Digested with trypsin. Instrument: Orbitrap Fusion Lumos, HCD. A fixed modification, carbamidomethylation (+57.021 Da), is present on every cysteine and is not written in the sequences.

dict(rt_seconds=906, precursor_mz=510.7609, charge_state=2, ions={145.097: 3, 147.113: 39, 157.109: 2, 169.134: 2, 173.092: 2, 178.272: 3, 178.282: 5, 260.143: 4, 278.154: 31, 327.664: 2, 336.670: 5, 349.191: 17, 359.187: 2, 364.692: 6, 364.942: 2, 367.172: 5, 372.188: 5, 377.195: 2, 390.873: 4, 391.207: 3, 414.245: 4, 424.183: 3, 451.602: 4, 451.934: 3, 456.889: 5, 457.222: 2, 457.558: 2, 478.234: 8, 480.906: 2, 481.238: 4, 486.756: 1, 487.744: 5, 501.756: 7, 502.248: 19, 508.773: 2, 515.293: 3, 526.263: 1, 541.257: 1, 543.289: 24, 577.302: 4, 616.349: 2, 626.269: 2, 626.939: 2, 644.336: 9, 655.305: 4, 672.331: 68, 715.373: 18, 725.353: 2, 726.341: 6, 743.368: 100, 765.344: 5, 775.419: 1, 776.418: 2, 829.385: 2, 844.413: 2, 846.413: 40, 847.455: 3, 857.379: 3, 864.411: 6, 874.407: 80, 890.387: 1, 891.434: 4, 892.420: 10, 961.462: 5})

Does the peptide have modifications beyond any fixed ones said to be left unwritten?
Nope.

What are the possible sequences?
1. RVSAEEAMK [almost certain]

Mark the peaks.
147.113 = y1; 260.143 = y2-H2O; 278.154 = y2; 327.664 = b6-H2O^2; 336.670 = b6^2; 349.191 = y3; 372.188 = b7^2; 414.245 = b4; 478.234 = y4; 501.756 = precursor-H2O^2; 502.248 = precursor-NH3^2; 515.293 = a5; 526.263 = b5-NH3; 543.289 = b5; 644.336 = a6; 655.305 = b6-NH3; 672.331 = b6; 715.373 = a7; 725.353 = b7-H2O; 726.341 = b7-NH3; 743.368 = b7; 765.344 = y7; 846.413 = a8; 857.379 = b8-NH3; 864.411 = y8; 874.407 = b8

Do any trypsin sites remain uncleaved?
1, namely after R1.

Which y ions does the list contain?
y1, y2, y3, y4, y7 and y8.